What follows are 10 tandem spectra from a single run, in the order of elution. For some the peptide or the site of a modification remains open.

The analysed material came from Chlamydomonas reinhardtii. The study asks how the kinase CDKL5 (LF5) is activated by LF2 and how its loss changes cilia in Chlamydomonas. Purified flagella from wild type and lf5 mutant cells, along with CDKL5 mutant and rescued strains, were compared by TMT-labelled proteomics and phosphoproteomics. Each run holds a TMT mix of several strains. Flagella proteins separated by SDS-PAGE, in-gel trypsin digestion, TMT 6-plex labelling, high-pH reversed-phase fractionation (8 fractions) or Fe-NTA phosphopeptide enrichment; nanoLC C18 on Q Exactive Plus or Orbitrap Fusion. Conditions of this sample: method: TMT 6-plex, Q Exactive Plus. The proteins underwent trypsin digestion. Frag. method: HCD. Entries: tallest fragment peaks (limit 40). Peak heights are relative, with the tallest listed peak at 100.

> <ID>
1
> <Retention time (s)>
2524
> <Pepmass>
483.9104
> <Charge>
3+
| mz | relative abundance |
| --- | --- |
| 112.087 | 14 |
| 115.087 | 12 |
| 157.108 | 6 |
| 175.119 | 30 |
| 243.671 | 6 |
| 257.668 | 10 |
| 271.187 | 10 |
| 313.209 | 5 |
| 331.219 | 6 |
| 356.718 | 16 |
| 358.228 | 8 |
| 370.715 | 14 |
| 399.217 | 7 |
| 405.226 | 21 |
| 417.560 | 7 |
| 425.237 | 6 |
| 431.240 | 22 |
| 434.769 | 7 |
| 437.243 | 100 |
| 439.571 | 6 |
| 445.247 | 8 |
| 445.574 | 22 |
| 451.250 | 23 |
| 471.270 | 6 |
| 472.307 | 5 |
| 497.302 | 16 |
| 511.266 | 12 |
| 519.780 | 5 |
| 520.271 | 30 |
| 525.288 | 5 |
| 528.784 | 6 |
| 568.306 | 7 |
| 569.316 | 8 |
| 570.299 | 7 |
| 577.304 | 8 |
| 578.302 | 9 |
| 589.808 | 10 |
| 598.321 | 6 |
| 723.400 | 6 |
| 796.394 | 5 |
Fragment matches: {"175.119": "y1 +R", "331.219": "y2 +R", "358.228": "b1 +[TMT6plex]-Q", "257.668": "b2++ +R", "370.715": "b4++ +PE", "157.108": "y1-H2O", "313.209": "y2-H2O", "525.288": "y4-H2O", "497.302": "b2-NH3", "723.400": "b4-NH3", "405.226": "b5-H3PO4++", "511.266": "b7-H3PO4++", "451.250": "precursor-H3PO4+++", "112.087": "imm R-NH3"}
First choice: [TMT6plex]-QRPES[Phospho]PDRR (0.99)
Modifications: a TMT 6/10/11-plex tag on the N-terminus and phosphorylation on S5
Precursor error: +0.4 ppm
Share of listed intensity explained: 34%
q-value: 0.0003
Order not shown by the fragments: P3-E4, S5-D7

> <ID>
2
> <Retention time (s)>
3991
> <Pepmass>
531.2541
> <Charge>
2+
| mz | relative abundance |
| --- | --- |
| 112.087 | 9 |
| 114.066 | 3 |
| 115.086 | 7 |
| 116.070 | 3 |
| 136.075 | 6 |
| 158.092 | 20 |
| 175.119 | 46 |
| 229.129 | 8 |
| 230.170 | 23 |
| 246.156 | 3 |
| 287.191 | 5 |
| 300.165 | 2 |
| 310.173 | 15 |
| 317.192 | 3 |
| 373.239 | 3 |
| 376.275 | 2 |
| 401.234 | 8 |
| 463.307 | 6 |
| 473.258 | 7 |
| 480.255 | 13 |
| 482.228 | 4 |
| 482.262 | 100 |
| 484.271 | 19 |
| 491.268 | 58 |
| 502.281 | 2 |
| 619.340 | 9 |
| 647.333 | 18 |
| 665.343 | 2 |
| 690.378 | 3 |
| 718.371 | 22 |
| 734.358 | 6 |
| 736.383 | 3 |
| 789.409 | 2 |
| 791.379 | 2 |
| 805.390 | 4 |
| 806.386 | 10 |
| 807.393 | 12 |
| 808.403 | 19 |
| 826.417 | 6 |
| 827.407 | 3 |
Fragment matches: {"175.119": "y1 +R", "246.156": "y2 +A", "317.192": "y3 +A", "480.255": "y4 +Y", "287.191": "b1 +[TMT6plex]-G", "401.234": "b2 +N", "158.092": "y1-NH3", "229.129": "y2-NH3", "300.165": "y3-NH3", "484.271": "b3-H3PO4", "647.333": "b4-H3PO4", "718.371": "b5-H3PO4", "789.409": "b6-H3PO4", "373.239": "a2", "482.262": "precursor-H3PO4++", "112.087": "imm R-NH3", "136.075": "imm Y", "230.170": "intact tag"}
First choice: [TMT6plex]-GNT[Phospho]YAAR (0.99)
Modifications: a TMT 6/10/11-plex tag on the N-terminus and phosphorylation on T3
Precursor error: +2.9 ppm
Share of listed intensity explained: 62%
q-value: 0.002
Order not shown by the fragments: none

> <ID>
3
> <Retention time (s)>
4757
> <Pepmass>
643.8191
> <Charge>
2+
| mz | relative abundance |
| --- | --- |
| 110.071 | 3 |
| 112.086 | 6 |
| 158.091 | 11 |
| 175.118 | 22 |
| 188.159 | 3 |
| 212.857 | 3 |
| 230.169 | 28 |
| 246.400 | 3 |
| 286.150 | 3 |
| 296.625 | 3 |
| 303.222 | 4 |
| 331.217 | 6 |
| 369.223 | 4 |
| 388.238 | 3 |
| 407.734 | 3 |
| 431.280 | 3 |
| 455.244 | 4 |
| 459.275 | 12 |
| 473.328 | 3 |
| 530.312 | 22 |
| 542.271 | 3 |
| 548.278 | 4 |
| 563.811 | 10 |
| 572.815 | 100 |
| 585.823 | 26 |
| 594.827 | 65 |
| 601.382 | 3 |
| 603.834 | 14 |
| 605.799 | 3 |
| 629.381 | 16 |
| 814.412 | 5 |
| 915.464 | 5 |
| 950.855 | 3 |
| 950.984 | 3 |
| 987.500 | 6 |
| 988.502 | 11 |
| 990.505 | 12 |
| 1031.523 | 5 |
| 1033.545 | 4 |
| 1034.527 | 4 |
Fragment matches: {"175.118": "y1 +R", "331.217": "b1 +[TMT6plex]-T", "388.238": "b2 +G", "459.275": "b3 +A", "530.312": "b4 +A", "629.381": "b5 +V", "158.091": "y1-NH3", "286.150": "y3-NH3", "303.222": "a1", "431.280": "a3", "601.382": "a5", "594.827": "precursor-H3PO4++", "112.086": "imm R-NH3", "230.169": "intact tag"}
First choice: [TMT6plex]-TGAAVTS[Phospho]SAGR (0.50); else [TMT6plex]-TGAAVTSS[Phospho]AGR (0.30); else [TMT6plex]-TGAAVT[Phospho]SSAGR (0.20)
The fragments leave the site open.

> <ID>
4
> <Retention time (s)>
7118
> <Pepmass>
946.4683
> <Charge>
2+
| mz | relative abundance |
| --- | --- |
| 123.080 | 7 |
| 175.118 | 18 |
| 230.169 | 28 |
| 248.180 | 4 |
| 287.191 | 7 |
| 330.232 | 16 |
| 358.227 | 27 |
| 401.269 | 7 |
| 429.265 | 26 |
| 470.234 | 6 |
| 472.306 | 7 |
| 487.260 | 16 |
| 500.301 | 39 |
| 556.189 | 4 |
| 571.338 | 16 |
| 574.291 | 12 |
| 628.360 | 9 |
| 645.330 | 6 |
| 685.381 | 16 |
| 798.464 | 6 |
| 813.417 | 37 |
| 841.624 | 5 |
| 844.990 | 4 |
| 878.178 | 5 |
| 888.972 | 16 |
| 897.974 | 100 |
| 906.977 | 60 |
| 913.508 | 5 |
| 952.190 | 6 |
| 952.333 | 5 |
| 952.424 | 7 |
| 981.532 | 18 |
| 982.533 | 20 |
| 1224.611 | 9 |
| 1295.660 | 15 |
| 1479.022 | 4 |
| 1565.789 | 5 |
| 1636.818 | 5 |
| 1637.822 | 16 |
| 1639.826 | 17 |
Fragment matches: {"175.118": "y1 +R", "487.260": "y5", "574.291": "y6 +S", "645.330": "y7 +A", "813.417": "y9 +PA", "287.191": "b1 +[TMT6plex]-G", "358.227": "b2 +A", "429.265": "b3 +A", "500.301": "b4 +A", "571.338": "b5 +A", "628.360": "b6 +G", "685.381": "b7 +G", "798.464": "b8 +L", "470.234": "y5-NH3", "981.532": "b11-H3PO4", "330.232": "a2", "401.269": "a3", "472.306": "a4", "230.169": "intact tag", "982.533": "b11-H3PO4 iso1"}
First choice: [TMT6plex]-GAAAAGGLGGS[Phospho]PAASPSGAR (0.99)
Modifications: a TMT 6/10/11-plex tag on the N-terminus and phosphorylation on S11
Precursor error: +3.6 ppm
Share of listed intensity explained: 53%
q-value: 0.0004
Order not shown by the fragments: G9-S11, P12-A13, P16-A19

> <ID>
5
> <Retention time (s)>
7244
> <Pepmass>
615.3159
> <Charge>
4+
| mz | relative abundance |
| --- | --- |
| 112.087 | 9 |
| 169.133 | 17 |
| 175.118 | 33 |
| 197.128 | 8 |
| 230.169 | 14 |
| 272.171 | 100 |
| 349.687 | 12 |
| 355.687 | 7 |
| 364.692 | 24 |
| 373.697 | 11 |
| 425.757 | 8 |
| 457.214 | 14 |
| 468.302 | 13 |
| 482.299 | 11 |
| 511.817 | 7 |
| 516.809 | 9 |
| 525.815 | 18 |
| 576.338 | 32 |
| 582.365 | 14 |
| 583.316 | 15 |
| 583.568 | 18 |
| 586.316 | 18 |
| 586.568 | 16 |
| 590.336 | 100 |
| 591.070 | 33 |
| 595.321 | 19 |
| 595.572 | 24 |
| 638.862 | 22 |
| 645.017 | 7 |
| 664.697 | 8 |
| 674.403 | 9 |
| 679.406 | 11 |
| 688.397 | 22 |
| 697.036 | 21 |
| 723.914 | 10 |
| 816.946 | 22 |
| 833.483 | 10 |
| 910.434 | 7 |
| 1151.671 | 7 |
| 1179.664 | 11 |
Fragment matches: {"175.118": "y1 +R", "272.171": "y2 +P", "425.757": "b7++", "482.299": "b8++ +L", "525.815": "b9++ +S", "1179.664": "b10 +E", "590.336": "b10++", "638.862": "b11++ +P", "688.397": "b12++ +V", "723.914": "b13++ +A", "816.946": "b15++ +AD", "645.017": "b18+++ +SGR", "364.692": "y7-H3PO4++", "679.406": "b5-NH3", "833.483": "b7-NH3", "516.809": "b9-H2O++", "1151.671": "a10", "169.133": "internal-PV-CO", "197.128": "internal-PV", "112.087": "imm R-NH3", "230.169": "intact tag"}
First choice: [TMT6plex]-VRPGGPGLSEPVAADSGRSS[Phospho]PR (0.85); else [TMT6plex]-VRPGGPGLSEPVAADSGRS[Phospho]SPR (0.05); else [TMT6plex]-VRPGGPGLSEPVAADS[Phospho]GRSSPR (0.05)
The fragments leave the site open.
Modifications: a TMT 6/10/11-plex tag on the N-terminus and phosphorylation on S20
Precursor error: +0.7 ppm
Share of listed intensity explained: 61%
Order not shown by the fragments: V1-G7, A14-D15, S16-R18, S19-S20

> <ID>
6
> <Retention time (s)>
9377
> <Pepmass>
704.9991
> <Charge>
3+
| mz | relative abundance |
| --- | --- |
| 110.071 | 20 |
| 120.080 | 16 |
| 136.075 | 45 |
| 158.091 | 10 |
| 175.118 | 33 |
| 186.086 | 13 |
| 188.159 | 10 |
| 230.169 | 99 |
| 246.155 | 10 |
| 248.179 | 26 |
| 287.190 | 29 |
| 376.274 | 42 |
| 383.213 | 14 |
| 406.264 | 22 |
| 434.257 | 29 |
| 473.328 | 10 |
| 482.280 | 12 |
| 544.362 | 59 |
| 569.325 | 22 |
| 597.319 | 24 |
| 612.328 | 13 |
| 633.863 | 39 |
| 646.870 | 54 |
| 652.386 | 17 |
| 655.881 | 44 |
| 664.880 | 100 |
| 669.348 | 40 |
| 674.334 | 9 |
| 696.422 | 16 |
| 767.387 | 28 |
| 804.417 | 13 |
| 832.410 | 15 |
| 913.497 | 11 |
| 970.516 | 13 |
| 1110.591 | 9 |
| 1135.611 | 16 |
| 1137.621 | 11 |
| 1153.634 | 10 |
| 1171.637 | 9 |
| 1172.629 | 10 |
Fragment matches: {"175.118": "y1 +R", "246.155": "y2 +A", "383.213": "y3 +H", "482.280": "y4 +V", "652.386": "y6 +GI", "913.497": "y9 +GGF", "970.516": "y10 +G", "287.190": "b1 +[TMT6plex]-G", "612.328": "b6", "669.348": "b7 +G", "832.410": "b8 +Y", "158.091": "y1-NH3", "804.417": "a8", "110.071": "imm H", "120.080": "imm F", "136.075": "imm Y", "230.169": "intact tag"}
First choice: [TMT6plex]-GPGGGGGYGSS[Phospho]GGGFGIVHAR (0.60); else [TMT6plex]-GPGGGGGYGS[Phospho]SGGGFGIVHAR (0.35)
The fragments leave the site open.

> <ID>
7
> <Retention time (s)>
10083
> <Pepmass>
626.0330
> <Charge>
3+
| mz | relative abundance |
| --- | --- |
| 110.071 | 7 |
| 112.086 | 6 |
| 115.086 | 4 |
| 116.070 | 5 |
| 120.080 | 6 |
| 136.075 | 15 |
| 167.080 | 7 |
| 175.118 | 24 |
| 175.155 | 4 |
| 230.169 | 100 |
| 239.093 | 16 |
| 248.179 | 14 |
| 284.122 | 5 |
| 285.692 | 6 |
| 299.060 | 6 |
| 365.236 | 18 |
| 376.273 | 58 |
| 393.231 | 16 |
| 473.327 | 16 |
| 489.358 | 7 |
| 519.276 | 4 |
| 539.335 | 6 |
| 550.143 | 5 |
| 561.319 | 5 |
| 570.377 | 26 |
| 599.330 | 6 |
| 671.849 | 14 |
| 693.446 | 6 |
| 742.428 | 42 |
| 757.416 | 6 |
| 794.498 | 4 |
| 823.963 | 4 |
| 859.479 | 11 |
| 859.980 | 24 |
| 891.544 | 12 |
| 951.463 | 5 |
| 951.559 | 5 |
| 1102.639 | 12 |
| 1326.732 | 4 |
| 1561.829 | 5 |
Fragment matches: {"376.273": "y1 +K[TMT6plex]", "489.358": "y2 +L", "693.446": "y4 +GF", "794.498": "y5 +T", "891.544": "y6 +P", "1102.639": "y8 +PN", "742.428": "y12++", "393.231": "b1 +[TMT6plex]-Y", "561.319": "b3 +PA", "757.416": "b5-NH3", "365.236": "a1", "112.086": "imm R-NH3", "120.080": "imm F", "136.075": "imm Y", "230.169": "intact tag"}
First choice: [TMT6plex]-YPAGRPNPTGFLK[TMT6plex] (0.99)
Modifications: a TMT 6/10/11-plex tag on the N-terminus and a TMT 6/10/11-plex tag on K13
Precursor error: -0.0 ppm
Share of listed intensity explained: 57%
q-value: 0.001
Order not shown by the fragments: P2-A3, G4-R5, P6-N7, G10-F11

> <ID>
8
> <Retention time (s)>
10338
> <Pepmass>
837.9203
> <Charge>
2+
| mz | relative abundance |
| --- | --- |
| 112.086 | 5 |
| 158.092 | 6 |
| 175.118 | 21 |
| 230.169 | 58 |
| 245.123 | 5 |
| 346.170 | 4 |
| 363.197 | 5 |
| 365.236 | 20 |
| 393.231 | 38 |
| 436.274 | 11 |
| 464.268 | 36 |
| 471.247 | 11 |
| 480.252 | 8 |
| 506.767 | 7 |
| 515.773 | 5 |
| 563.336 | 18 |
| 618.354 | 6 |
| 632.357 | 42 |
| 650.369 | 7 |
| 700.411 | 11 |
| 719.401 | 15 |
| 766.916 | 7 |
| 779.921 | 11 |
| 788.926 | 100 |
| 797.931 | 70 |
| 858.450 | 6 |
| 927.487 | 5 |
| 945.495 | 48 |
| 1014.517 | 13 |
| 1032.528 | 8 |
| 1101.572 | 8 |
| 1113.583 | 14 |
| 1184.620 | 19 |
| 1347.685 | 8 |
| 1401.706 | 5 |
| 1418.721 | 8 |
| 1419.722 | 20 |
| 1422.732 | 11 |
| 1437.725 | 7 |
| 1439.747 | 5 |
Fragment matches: {"175.118": "y1 +R", "363.197": "y3 +TS", "618.354": "y6 +AAL", "719.401": "y7 +T", "945.495": "y9 +PE", "393.231": "b1 +[TMT6plex]-Y", "464.268": "b2 +A", "563.336": "b3 +V", "158.092": "y1-NH3", "245.123": "y2-NH3", "346.170": "y3-NH3", "927.487": "y9-H2O", "1014.517": "y10-H3PO4", "1113.583": "y11-H3PO4", "1184.620": "y12-H3PO4", "632.357": "b4-H3PO4", "858.450": "b6-H3PO4", "1101.572": "b9-H3PO4", "365.236": "a1", "436.274": "a2", "788.926": "precursor-H3PO4++", "112.086": "imm R-NH3", "230.169": "intact tag"}
First choice: [TMT6plex]-YAVS[Phospho]PETAALTSR (0.99)
Modifications: a TMT 6/10/11-plex tag on the N-terminus and phosphorylation on S4
Precursor error: +1.9 ppm
Share of listed intensity explained: 71%
Order not shown by the fragments: P5-E6, A8-L10, T11-S12

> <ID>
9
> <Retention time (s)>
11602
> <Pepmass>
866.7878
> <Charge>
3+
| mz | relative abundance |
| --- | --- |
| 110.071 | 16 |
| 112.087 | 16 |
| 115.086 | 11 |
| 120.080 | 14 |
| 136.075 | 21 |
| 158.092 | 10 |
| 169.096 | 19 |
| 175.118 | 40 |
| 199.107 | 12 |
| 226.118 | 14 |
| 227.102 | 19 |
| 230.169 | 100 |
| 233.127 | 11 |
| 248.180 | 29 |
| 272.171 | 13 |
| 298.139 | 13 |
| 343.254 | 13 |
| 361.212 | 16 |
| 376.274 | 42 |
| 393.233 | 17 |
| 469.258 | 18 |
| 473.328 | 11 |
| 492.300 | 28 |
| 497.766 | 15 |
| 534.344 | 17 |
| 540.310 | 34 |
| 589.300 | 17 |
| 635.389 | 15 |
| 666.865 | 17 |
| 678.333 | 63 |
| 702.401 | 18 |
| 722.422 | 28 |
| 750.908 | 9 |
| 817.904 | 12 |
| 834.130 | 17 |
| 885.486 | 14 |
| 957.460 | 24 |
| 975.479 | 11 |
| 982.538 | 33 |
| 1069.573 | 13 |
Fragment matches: {"376.274": "y1 +K[TMT6plex]", "534.344": "y3 +GT", "635.389": "y4 +T", "722.422": "y5 +S", "885.486": "y6 +Y", "982.538": "y7 +P", "1069.573": "y8 +S", "361.212": "b4++", "469.258": "b6-H3PO4++", "497.766": "b7-H3PO4++", "678.333": "b10-H2O++", "666.865": "b11-H3PO4++", "834.130": "precursor-H3PO4+++", "226.118": "internal-PAG", "112.087": "imm R-NH3", "120.080": "imm F", "136.075": "imm Y", "230.169": "intact tag"}
First choice: [TMT6plex]-ATYRFS[Phospho]GLPAGVSPYSTGTK[TMT6plex] (0.95)
Modifications: a TMT 6/10/11-plex tag on the N-terminus, phosphorylation on S6 and a TMT 6/10/11-plex tag on K20
Precursor error: +4.6 ppm
Share of listed intensity explained: 55%
Order not shown by the fragments: A1-R4, F5-V12, G18-T19

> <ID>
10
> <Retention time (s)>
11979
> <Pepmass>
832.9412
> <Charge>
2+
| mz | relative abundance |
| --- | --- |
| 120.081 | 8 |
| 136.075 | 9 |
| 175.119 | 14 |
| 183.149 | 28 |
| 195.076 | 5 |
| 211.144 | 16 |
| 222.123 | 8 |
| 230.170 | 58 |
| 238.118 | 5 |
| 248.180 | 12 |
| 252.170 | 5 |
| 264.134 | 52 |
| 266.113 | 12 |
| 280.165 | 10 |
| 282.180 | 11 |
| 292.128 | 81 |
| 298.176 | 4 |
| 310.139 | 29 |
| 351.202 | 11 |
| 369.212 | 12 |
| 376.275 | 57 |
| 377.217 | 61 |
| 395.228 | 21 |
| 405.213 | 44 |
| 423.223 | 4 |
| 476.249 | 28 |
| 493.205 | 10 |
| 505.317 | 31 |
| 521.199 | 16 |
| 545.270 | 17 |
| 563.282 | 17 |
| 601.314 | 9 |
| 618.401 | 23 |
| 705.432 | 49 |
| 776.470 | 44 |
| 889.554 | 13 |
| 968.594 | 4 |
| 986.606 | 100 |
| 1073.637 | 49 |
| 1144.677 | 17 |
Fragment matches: {"376.275": "y1 +K[TMT6plex]", "505.317": "y2 +E", "618.401": "y3 +L", "705.432": "y4 +S", "776.470": "y5 +A", "889.554": "y6 +L", "986.606": "y7 +P", "1073.637": "y8 +S", "1144.677": "y9 +A", "521.199": "b4", "968.594": "y7-H2O", "310.139": "b3-H3PO4", "423.223": "b4-H3PO4", "493.205": "a4", "183.149": "internal-PL-CO", "211.144": "internal-PL", "280.165": "internal-SPL-H2O", "282.180": "internal-PLA", "298.176": "internal-SPL", "369.212": "internal-PLAS", "230.170": "intact tag"}
First choice: [Acetyl]-TS[Phospho]PLASPLASLEK[TMT6plex] (0.95)
Modifications: acetylation on the N-terminus, phosphorylation on S2 and a TMT 6/10/11-plex tag on K13
Precursor error: +2.5 ppm
Share of listed intensity explained: 58%
Order not shown by the fragments: T1-L4